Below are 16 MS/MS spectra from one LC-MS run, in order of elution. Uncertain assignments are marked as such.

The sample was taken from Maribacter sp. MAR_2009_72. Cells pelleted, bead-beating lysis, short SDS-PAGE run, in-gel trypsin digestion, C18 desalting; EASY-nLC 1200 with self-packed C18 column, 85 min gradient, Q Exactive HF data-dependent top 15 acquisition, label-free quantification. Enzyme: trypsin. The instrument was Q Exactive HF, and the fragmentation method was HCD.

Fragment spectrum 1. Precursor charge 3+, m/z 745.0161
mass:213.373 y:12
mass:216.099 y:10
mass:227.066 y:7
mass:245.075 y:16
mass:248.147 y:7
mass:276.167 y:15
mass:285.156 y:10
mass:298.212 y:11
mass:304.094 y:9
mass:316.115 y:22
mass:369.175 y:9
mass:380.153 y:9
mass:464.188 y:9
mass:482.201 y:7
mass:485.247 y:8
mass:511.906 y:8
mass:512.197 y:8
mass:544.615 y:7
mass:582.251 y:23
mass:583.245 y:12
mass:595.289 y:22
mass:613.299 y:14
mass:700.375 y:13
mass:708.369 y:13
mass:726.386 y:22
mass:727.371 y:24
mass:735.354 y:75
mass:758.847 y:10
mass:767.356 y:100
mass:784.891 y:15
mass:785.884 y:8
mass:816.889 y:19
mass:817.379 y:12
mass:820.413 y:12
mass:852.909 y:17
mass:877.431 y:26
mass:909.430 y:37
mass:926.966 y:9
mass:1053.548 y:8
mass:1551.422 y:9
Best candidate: EDAVNAVPSM[Oxidation]GTPTGGNRGETR via the M+1 peak
Confidence: 0.90
Chemical formula: C88H146N30O36S; Calculated mass: 2231.0237 Da; Explained intensity: 58%
Peaks accounted for: [(216.099, "int(TGG)"), (227.066, "b2-H2O"), (245.075, "b2"), (276.167, "y2"), (285.156, "int(AVN)"), (316.115, "b3"), (512.197, "b5-NH3"), (582.251, "b6-H2O"), (735.354, "y15-CH4SO^2"), (758.847, "y15-NH3^2"), (767.356, "y15^2"), (784.891, "y16-CH4SO^2"), (816.889, "y16^2"), (877.431, "y18-CH4SO^2"), (909.430, "y18^2")]

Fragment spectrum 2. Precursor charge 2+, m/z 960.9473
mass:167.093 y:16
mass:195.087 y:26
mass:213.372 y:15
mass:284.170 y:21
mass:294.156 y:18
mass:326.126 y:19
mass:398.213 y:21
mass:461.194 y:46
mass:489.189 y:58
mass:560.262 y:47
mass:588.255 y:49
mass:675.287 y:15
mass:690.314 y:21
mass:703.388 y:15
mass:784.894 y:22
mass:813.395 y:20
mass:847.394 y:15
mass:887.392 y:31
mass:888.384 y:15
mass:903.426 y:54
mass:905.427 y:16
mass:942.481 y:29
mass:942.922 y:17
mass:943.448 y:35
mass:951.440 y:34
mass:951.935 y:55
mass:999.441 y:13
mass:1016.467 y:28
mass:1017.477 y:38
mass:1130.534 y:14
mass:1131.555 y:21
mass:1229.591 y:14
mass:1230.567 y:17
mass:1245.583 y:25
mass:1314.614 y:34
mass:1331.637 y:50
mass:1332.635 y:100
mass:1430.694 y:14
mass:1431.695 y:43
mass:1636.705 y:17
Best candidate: YMGHVSNNIGGVYENHK via the M+2 peak
Confidence: 0.90
Chemical formula: C83H123N25O26S; Calculated mass: 1917.8792 Da; Explained intensity: 67%
Peaks accounted for: [(284.170, "y2"), (294.156, "int(GHV)"), (326.126, "int(MGH)"), (398.213, "y3"), (461.194, "a4"), (489.189, "b4"), (560.262, "a5"), (588.255, "b5"), (675.287, "b6"), (690.314, "y5"), (903.426, "y8"), (951.440, "precursor-NH3^2"), (951.935, "precursor-NH3^2 M+1"), (999.441, "b9-NH3"), (1016.467, "b9"), (1017.477, "b9 M+1"), (1314.614, "y12-NH3"), (1331.637, "y12"), (1332.635, "y12 M+1"), (1430.694, "y13"), (1431.695, "y13 M+1")]

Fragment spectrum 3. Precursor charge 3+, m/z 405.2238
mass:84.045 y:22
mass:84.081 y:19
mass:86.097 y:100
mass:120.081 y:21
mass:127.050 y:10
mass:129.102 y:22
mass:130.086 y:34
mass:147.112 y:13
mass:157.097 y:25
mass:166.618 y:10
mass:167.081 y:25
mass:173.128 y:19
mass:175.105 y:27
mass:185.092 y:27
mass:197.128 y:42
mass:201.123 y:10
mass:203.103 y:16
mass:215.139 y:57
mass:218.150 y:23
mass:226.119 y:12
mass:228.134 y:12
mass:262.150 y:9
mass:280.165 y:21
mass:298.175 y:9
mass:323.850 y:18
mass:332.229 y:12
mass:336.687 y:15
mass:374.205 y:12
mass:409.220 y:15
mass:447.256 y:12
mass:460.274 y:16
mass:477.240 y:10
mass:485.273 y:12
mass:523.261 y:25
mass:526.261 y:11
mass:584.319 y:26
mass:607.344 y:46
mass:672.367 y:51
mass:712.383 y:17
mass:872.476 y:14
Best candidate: ELPSLPQDGKK via the M+2 peak
Confidence: 0.90
Chemical formula: C53H90N14O18; Calculated mass: 1210.6558 Da; Explained intensity: 50%
Peaks accounted for: [(84.045, "Imm-E-H2O"), (84.081, "Imm-K-NH3"), (86.097, "Imm-L/I"), (129.102, "y1-H2O"), (130.086, "y1-NH3"), (147.112, "y1"), (166.618, "y3^2"), (215.139, "a2"), (280.165, "int(LPS-H2O)"), (298.175, "int(LPS)"), (323.850, "y9^3"), (332.229, "y3"), (336.687, "y6^2"), (447.256, "y4"), (485.273, "y9^2"), (526.261, "int(PQDGK)"), (672.367, "y6"), (872.476, "y8")]

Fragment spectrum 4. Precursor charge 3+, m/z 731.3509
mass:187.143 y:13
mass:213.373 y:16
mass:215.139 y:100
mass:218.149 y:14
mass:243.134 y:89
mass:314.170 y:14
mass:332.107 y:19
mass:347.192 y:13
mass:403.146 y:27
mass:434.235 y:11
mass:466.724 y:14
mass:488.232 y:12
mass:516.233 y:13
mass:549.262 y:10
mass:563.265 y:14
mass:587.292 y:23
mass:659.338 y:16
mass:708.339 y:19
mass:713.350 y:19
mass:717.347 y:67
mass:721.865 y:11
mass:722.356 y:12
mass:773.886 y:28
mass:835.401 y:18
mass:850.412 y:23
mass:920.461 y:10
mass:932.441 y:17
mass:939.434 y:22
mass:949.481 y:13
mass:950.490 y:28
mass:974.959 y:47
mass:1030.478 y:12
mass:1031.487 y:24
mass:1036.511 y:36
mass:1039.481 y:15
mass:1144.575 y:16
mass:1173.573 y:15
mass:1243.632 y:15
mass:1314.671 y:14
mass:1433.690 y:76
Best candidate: IEASEDIPYHSVSTVSEAEK via the M+1 peak
Confidence: 0.99
Chemical formula: C94H147N23O37; Calculated mass: 2190.0328 Da; Explained intensity: 72%
Peaks accounted for: [(215.139, "a2"), (243.134, "b2"), (314.170, "b3"), (332.107, "int(SED)"), (347.192, "y3"), (403.146, "int(ASED)"), (563.265, "y5"), (587.292, "y11^2"), (708.339, "y13-H2O^2"), (717.347, "y13^2"), (773.886, "y14^2"), (850.412, "y8"), (939.434, "y17^2"), (949.481, "y9"), (950.490, "y9 M+1"), (974.959, "y18^2"), (1030.478, "y19-H2O^2"), (1036.511, "y10"), (1039.481, "y19^2"), (1173.573, "y11"), (1433.690, "y13")]

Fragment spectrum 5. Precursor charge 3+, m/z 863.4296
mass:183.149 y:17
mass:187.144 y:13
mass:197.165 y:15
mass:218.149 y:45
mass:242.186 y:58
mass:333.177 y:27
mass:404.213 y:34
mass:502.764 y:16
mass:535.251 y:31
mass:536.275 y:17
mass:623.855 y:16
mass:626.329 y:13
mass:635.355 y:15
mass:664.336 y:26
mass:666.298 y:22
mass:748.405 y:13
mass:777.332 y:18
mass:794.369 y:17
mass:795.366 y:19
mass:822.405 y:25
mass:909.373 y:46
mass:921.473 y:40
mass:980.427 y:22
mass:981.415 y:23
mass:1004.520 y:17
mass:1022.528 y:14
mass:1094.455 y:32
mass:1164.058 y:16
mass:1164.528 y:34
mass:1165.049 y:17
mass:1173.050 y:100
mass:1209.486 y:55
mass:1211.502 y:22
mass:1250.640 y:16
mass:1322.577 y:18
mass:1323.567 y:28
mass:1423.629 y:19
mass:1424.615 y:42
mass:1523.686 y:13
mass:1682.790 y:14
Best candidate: LKPISTHQSAVTLDNADQMMADAK via the M+3 peak
Confidence: 0.75
Other possibilities: LKPISTHQ[Deamidated]SAVTLDNADQMMADAK via the M+2 peak 0.25
Deamidation and a 13C precursor both add about 1 Da.
Peaks accounted for for the first candidate: [(218.149, "y2"), (242.186, "b2"), (333.177, "y3"), (404.213, "y4"), (535.251, "y5"), (623.855, "b12-NH3^2"), (664.336, "int(PISTHQ)"), (666.298, "y6"), (777.332, "y7-NH3"), (794.369, "y7"), (795.366, "y7 M+1"), (909.373, "y8"), (980.427, "y9"), (1094.455, "y10"), (1164.058, "y22-NH3^2"), (1209.486, "y11"), (1322.577, "y12"), (1423.629, "y13")]

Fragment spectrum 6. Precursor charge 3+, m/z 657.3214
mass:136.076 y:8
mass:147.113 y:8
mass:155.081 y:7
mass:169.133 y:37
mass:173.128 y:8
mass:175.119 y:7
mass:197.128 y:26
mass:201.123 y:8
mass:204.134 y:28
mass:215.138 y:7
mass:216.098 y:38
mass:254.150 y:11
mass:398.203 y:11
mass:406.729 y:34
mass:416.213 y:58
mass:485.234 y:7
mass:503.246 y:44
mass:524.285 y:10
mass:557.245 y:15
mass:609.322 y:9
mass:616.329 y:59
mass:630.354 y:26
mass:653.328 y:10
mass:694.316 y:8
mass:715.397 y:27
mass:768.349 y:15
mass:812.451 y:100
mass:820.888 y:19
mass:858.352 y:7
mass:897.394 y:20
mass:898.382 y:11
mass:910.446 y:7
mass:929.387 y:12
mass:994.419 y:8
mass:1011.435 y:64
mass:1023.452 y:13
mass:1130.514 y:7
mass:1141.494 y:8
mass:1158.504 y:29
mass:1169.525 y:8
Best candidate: unknown

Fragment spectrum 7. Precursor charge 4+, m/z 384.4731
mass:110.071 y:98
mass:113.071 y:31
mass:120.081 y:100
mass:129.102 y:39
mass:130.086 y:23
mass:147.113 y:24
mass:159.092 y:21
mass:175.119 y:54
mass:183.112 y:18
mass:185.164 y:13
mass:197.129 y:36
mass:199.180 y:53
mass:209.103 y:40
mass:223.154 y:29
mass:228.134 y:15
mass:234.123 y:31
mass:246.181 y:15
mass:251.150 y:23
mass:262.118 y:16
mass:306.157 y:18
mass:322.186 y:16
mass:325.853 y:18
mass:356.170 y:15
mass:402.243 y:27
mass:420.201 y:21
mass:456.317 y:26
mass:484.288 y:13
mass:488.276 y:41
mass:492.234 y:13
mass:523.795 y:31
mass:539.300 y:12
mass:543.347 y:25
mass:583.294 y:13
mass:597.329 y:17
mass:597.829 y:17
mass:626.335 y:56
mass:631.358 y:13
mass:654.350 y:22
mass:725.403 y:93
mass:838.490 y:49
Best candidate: LLNFAHIVSHNLR via the M+1 peak
Confidence: 0.95
Chemical formula: C70H112N22O17; Calculated mass: 1532.8576 Da; Explained intensity: 71%
Peaks accounted for: [(110.071, "Imm-H"), (120.081, "Imm-F"), (175.119, "y1"), (199.180, "a2"), (209.103, "int(AH)"), (223.154, "int(HI-CO)"), (228.134, "int(LN)"), (234.123, "int(NF-CO)"), (251.150, "int(HI)"), (262.118, "int(NF)"), (322.186, "int(AHI)"), (325.853, "y8^3"), (356.170, "int(FAH)"), (402.243, "y3"), (488.276, "y8^2"), (523.795, "y9^2"), (539.300, "y4"), (597.329, "y10^2"), (597.829, "y10^2 M+1"), (626.335, "y5"), (654.350, "y11^2"), (725.403, "y6"), (838.490, "y7")]

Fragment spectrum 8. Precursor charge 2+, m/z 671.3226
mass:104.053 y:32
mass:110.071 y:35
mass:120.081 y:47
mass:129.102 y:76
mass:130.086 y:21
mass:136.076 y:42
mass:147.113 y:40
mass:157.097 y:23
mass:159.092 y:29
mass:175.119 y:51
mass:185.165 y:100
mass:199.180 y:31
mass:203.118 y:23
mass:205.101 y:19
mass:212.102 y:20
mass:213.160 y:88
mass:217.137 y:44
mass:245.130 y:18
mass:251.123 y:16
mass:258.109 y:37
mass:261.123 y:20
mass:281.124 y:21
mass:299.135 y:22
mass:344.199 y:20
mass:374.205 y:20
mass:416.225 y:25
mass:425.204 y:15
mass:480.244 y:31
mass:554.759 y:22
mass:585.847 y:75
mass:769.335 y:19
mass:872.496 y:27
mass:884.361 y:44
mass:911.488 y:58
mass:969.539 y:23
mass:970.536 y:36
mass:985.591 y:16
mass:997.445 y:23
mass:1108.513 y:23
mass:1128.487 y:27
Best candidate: VIMIDSSDFEGK via the M+1 peak
Confidence: 0.99
Chemical formula: C58H93N13O21S; Calculated mass: 1339.6330 Da; Explained intensity: 42%
Peaks accounted for: [(104.053, "Imm-M"), (120.081, "Imm-F"), (129.102, "y1-H2O"), (130.086, "y1-NH3"), (147.113, "y1"), (185.165, "a2"), (213.160, "b2"), (344.199, "b3"), (480.244, "y4"), (769.335, "y7"), (884.361, "y8"), (997.445, "y9"), (1128.487, "y10")]

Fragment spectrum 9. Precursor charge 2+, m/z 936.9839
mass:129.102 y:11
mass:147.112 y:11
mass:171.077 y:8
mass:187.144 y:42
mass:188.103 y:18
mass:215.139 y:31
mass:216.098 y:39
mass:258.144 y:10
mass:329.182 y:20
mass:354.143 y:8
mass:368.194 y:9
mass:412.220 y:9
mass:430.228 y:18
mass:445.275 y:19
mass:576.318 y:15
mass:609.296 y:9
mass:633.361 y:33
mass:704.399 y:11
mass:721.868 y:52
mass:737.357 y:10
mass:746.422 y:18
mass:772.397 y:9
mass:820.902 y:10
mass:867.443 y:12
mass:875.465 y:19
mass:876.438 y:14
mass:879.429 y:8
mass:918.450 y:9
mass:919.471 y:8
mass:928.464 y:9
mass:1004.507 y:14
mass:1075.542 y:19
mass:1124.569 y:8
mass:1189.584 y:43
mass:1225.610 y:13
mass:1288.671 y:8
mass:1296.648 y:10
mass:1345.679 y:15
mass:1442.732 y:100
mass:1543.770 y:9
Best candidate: TLNTPGVNAEEGLMGLQK via the M+1 peak
Confidence: 0.99
Chemical formula: C79H134N22O28S; Calculated mass: 1870.9459 Da; Explained intensity: 78%
Peaks accounted for: [(129.102, "y1-H2O"), (147.112, "y1"), (187.144, "a2"), (188.103, "int(NT-CO)"), (215.139, "b2"), (216.098, "int(NT)"), (258.144, "y2-NH3"), (329.182, "b3"), (368.194, "int(PGVN)"), (412.220, "b4-H2O"), (430.228, "b4"), (445.275, "y4"), (576.318, "y5"), (721.868, "y14^2"), (746.422, "y7"), (772.397, "y15^2"), (820.902, "y16-NH3^2"), (875.465, "y8"), (1004.507, "y9"), (1075.542, "y10"), (1189.584, "y11"), (1288.671, "y12"), (1296.648, "b13"), (1345.679, "y13"), (1442.732, "y14"), (1543.770, "y15")]

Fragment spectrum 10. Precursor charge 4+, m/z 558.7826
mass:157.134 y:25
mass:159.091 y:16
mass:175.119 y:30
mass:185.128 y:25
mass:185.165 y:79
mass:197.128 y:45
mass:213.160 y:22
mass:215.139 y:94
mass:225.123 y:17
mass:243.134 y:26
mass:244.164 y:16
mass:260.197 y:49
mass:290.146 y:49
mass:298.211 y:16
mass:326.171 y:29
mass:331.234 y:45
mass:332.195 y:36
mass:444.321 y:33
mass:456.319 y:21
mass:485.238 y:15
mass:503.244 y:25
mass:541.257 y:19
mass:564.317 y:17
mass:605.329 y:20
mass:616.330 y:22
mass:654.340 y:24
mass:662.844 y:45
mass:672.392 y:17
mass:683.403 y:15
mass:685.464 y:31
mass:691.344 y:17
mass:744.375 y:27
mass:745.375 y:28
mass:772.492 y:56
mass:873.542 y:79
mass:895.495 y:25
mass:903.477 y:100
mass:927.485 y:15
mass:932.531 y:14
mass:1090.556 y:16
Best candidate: SDKATLEYN[Deamidated]GEKYEFPVIK
Confidence: 0.90
Chemical formula: C102H154N22O34; Calculated mass: 2231.0998 Da; Explained intensity: 21%
Peaks accounted for: [(260.197, "y2"), (456.319, "y4"), (485.238, "b5-H2O"), (503.244, "b5"), (605.329, "y10^2"), (616.330, "b6"), (662.844, "y11^2"), (744.375, "y12^2"), (745.375, "b7"), (895.495, "y7")]

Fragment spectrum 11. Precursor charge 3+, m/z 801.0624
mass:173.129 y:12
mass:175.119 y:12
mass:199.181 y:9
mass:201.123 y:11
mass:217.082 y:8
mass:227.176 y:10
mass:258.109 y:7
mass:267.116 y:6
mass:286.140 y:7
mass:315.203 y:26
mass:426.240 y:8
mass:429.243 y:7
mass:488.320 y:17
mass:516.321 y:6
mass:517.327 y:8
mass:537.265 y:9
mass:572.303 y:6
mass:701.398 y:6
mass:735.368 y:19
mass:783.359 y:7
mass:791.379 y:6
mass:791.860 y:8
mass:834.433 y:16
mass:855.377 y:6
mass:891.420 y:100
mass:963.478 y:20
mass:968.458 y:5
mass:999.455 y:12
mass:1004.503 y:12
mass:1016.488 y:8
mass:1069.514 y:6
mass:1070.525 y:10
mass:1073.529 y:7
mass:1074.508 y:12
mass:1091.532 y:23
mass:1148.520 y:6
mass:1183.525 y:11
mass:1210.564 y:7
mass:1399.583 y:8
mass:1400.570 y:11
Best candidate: MKEYATMLANGVQEVYEQPAK via the M+1 peak
Confidence: 0.85
Chemical formula: C105H166N26O34S2; Calculated mass: 2399.1501 Da; Explained intensity: 35%
Peaks accounted for: [(201.123, "y2-NH3"), (315.203, "y3"), (426.240, "y4-NH3"), (537.265, "y9-H2O^2"), (572.303, "y5"), (735.368, "y6"), (834.433, "y7"), (855.377, "b7"), (963.478, "y8"), (968.458, "b8"), (1073.529, "y9-H2O"), (1074.508, "y9-NH3"), (1091.532, "y9"), (1210.564, "b11")]

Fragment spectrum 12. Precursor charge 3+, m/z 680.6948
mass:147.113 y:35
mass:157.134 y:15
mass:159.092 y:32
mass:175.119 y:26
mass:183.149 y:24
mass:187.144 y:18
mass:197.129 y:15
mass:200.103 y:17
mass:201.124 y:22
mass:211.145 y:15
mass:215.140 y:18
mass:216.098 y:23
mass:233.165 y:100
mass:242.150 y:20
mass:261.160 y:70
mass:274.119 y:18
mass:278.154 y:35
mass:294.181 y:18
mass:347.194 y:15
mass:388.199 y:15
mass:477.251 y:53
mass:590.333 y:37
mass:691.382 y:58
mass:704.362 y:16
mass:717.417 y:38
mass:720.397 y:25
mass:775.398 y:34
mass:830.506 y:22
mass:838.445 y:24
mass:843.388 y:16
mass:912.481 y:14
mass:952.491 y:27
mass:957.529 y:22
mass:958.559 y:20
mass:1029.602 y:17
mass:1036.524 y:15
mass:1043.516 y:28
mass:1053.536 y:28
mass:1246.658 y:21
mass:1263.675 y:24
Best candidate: FLVGASEAPLTNFTIAQMK via the M+2 peak
Confidence: 0.99
Chemical formula: C93H148N22O27S; Calculated mass: 2037.0605 Da; Explained intensity: 65%
Peaks accounted for: [(147.113, "y1"), (183.149, "int(PL-CO)"), (187.144, "int(LT-CO)"), (197.129, "int(LT-H2O)"), (200.103, "int(AQ)"), (211.145, "int(PL)"), (215.140, "int(LT)"), (216.098, "int(TN)"), (233.165, "a2"), (261.160, "b2"), (278.154, "y2"), (388.199, "y3-H2O"), (477.251, "y4"), (590.333, "y5"), (691.382, "y6"), (704.362, "b7"), (775.398, "b8"), (838.445, "y7"), (952.491, "y8"), (1053.536, "y9"), (1246.658, "y11-NH3"), (1263.675, "y11")]

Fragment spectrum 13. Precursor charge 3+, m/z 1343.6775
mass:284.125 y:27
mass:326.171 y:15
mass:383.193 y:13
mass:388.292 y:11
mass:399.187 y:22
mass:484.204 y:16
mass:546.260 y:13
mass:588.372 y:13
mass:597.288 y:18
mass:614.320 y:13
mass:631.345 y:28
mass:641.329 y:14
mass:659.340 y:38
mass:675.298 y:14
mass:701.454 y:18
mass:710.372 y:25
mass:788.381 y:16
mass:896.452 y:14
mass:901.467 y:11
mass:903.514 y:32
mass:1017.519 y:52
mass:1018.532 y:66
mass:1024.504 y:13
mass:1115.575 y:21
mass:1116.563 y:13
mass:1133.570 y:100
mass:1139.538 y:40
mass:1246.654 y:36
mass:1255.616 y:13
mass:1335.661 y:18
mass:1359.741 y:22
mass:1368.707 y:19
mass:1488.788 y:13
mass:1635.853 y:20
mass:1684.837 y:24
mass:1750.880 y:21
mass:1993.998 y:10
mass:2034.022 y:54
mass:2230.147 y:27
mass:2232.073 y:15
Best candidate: YLGPEVPQEELLWQDPVPSVDFELIN[Deamidated]DSDIAELKK via the M+2 peak
Confidence: 0.90
Chemical formula: C184H280N40O61; Calculated mass: 4026.0038 Da; Explained intensity: 84%
Peaks accounted for: [(284.125, "int(GPE)"), (326.171, "int(PEV)"), (383.193, "int(GPEV)"), (388.292, "y3"), (399.187, "int(PSVD)"), (484.204, "int(PQEE)"), (546.260, "int(PSVDF)"), (588.372, "y5"), (597.288, "int(PQEEL)"), (631.345, "a6"), (641.329, "b6-H2O"), (659.340, "b6"), (675.298, "int(PSVDFE)"), (701.454, "y6"), (710.372, "int(PQEELL)"), (903.514, "y8"), (1017.519, "y18^2"), (1018.532, "y9"), (1115.575, "y20^2"), (1133.570, "y10"), (1246.654, "y11"), (1255.616, "b11"), (1359.741, "y12"), (1368.707, "b12"), (1488.788, "y13"), (1635.853, "y14"), (1684.837, "y29^2"), (1750.880, "y15"), (1993.998, "b17"), (2034.022, "y18"), (2230.147, "y20")]

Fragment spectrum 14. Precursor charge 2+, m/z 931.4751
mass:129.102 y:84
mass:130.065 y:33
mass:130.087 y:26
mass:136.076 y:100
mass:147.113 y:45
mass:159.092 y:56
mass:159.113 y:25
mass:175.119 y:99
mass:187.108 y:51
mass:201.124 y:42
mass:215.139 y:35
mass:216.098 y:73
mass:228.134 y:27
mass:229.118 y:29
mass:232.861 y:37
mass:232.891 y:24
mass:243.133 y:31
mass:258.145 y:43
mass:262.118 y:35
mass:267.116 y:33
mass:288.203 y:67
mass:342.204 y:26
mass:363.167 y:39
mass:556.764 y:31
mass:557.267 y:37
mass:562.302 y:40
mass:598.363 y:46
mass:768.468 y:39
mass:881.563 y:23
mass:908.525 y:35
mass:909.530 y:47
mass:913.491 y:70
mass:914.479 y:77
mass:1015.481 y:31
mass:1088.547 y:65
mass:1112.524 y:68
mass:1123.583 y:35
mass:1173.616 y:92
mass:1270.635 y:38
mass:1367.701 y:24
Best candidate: unknown

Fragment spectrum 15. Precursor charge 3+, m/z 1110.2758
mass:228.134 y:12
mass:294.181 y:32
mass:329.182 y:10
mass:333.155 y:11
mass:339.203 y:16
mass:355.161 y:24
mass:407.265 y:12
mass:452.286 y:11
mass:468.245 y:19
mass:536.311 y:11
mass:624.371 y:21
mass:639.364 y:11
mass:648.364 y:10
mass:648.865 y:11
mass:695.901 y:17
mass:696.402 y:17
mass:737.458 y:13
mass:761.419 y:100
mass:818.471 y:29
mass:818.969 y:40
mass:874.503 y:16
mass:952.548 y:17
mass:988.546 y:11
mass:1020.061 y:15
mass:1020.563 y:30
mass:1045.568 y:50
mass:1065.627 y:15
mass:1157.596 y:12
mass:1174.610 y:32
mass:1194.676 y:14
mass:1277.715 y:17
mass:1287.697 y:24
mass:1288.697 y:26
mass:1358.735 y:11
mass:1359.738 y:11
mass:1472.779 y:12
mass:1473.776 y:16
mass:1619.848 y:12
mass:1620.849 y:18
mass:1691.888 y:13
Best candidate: IPAGITALTNLETLNLAFNALEGNLPQEIFK via the M+3 peak
Confidence: 0.95
Chemical formula: C152H245N37O46; Calculated mass: 3324.7969 Da; Explained intensity: 74%
Peaks accounted for: [(228.134, "int(NL)"), (294.181, "y2"), (329.182, "int(LTN)"), (333.155, "int(AFN)"), (339.203, "b4"), (355.161, "int(PQE)"), (407.265, "y3"), (452.286, "b5"), (468.245, "int(LPQE)"), (536.311, "y4"), (624.371, "b7"), (737.458, "b8"), (761.419, "y6"), (874.503, "y7"), (952.548, "b10"), (988.546, "y8"), (1045.568, "y9"), (1065.627, "b11"), (1174.610, "y10"), (1194.676, "b12"), (1277.715, "b13-H2O"), (1287.697, "y11"), (1288.697, "y11 M+1"), (1358.735, "y12"), (1359.738, "y12 M+1"), (1472.779, "y13"), (1473.776, "y13 M+1"), (1619.848, "y14"), (1620.849, "y14 M+1")]

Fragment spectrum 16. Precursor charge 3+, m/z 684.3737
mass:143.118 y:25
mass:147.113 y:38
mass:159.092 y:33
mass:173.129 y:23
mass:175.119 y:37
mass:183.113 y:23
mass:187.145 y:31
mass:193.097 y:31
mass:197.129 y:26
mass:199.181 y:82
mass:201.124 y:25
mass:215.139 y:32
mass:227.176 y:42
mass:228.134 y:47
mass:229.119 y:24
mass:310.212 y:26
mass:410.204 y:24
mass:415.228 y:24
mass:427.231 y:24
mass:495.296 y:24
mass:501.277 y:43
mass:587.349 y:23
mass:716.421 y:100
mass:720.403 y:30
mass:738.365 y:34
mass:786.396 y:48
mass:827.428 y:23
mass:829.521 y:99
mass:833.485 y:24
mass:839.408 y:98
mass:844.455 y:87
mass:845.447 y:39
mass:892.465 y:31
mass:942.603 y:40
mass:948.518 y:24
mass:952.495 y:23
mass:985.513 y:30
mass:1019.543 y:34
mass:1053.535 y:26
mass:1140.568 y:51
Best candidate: LPFGLYITNSVQEEIGLR via the M+2 peak
Confidence: 0.75
Peaks accounted for: [(175.119, "y1"), (415.228, "b4"), (587.349, "y5"), (827.428, "y7-NH3"), (844.455, "y7"), (1019.543, "b9")]